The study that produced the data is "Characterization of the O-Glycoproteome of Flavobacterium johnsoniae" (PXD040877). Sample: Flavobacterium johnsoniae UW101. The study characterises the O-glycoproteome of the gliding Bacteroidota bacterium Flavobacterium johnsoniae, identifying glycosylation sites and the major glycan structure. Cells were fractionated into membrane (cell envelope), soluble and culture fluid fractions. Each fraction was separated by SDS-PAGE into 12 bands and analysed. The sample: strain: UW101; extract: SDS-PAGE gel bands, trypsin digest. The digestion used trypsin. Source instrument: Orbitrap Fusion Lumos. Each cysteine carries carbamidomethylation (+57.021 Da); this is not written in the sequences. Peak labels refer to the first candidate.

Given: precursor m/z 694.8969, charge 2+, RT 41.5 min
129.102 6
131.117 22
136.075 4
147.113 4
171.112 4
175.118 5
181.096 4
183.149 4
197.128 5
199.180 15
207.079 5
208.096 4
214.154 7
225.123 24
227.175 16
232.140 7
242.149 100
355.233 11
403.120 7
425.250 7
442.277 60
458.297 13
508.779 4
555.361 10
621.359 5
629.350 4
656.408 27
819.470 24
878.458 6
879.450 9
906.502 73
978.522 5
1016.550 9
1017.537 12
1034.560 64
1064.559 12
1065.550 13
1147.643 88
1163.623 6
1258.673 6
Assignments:
mz,ion
242.149,b2
1147.643,y10
906.502,y8
1034.560,y9
442.277,y4
656.408,y6
819.470,y7
225.123,b2-17
1017.537,y9-17
355.233,b3
555.361,y5
1016.550,y9-18
425.250,y4-17
214.154,a2
232.140,y2
1258.673,y11-17
175.118,y1
136.075,Imm-Y
508.779,y9-18^2
629.350,y11-18^2
171.112,IG internal
Best candidate: IQIQSYTIPIGR (confidence 0.99)
Elemental formula: C63H105N17O18
Precursor error: -2.2 ppm
Matched intensity: 78%
Taxon: Flavobacterium johnsoniae
Measured neutral mass: 1387.779 Da
Order not fixed by the main ion series: I1-Q2, P9-I10